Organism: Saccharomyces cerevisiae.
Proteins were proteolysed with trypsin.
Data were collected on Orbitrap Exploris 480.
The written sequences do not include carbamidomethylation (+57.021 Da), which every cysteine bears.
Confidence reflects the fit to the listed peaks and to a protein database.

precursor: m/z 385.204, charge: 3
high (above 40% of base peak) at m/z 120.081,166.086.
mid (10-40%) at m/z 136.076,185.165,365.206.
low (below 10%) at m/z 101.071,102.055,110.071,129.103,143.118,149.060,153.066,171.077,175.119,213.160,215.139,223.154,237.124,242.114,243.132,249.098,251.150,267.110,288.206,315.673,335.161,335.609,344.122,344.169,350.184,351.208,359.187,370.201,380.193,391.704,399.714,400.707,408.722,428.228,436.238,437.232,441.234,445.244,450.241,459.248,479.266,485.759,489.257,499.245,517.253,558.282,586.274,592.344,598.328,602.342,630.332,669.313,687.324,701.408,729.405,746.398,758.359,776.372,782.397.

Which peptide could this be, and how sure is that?
VLEHLHSTAF
Conf.: high, 99%
Also possible: n/a

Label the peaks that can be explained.
120.081,Imm-F
166.086,y1
185.165,a2
365.206,b6^2
110.071,Imm-H
450.241,b8-H2O^2
213.160,b2
215.139,LE-CO internal
399.714,b7-H2O^2
380.193,LEH internal
408.722,b7^2
729.405,b6
592.344,b5
237.124,y2
517.253,EHLH internal
251.150,HL internal
701.408,a6
459.248,b8^2
102.055,Imm-E
267.110,EH internal
479.266,b4
223.154,HL-CO internal
249.098,EH-H2O internal
485.759,b9-H2O^2
243.132,LE internal

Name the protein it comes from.
Cytochrome b-c1 complex subunit 1, mitochondrial (COR1, P07256), residues 160 to 169.

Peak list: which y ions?
y1 and y2.

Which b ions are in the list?
b2, b4, b5, b6, b7 and b8.

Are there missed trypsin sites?
Count: 0.